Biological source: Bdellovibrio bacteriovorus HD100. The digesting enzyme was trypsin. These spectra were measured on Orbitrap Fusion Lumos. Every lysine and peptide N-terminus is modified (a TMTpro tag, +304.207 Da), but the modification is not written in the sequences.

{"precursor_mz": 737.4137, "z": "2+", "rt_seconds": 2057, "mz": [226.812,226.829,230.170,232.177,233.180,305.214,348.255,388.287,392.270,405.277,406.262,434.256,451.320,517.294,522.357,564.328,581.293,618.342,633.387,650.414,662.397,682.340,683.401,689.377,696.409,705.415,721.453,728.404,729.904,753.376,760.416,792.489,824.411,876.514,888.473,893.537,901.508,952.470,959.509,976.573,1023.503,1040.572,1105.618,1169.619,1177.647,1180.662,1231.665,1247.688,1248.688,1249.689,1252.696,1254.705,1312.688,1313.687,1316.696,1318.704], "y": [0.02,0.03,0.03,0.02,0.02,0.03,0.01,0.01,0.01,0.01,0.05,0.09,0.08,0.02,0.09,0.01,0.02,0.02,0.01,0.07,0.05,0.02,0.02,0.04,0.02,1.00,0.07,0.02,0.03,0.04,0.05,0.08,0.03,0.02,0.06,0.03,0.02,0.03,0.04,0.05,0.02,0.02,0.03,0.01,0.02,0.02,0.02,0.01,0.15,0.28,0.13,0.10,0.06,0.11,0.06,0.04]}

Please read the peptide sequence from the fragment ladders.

The 2+ precursor ion, m/z 737.4137, has neutral mass 1472.813 Da.

Reading from the C-terminal end, the y series starts at water plus a proton (19.018):
y1 451.320: +432.302 = K(+304.21)
y2 522.357: +71.037 = A
y3 650.414: +128.057 = Q
y4 721.453: +71.039 = A
y5 792.489: +71.036 = A
y6 893.537: +101.048 = T
y7 1040.572: +147.035 = M(+15.99)
From the last y ion to the whole peptide (MH+): 433.25 = E with the terminal +304.21

b series | from N-terminus | start H+ (1.007):
b1 434.256: +433.249 = E with the terminal +304.21
b2 581.293: +147.037 = M(+15.99)
b3 682.340: +101.047 = T
b4 753.376: +71.036 = A
b5 824.411: +71.035 = A
b6 952.470: +128.059 = Q
b7 1023.503: +71.033 = A
From the final b ion to the full peptide (MH+, water subtracted): 432.31 = K(+304.21)

matched_peptide = EM[Oxidation]TAAQAK; calculated_mass = 1472.815 Da.

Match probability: 0.99
Ions assigned: 305.214 is tag ion, 406.262 is a1, 434.256 is b1, 451.320 is y1, 517.294 is b2-CH4SO, 522.357 is y2, 581.293 is b2, 618.342 is b3-CH4SO, 633.387 is y3-NH3, 650.414 is y3, 682.340 is b3, 689.377 is b4-CH4SO, 705.415 is parent-CH4SO++, 721.453 is y4, 728.404 is parent-H2O++, 753.376 is b4, 760.416 is b5-CH4SO, 792.489 is y5, 824.411 is b5, 876.514 is y6-NH3, 888.473 is b6-CH4SO, 893.537 is y6, 952.470 is b6, 959.509 is b7-CH4SO, 976.573 is y7-CH4SO, 1023.503 is b7, 1040.572 is y7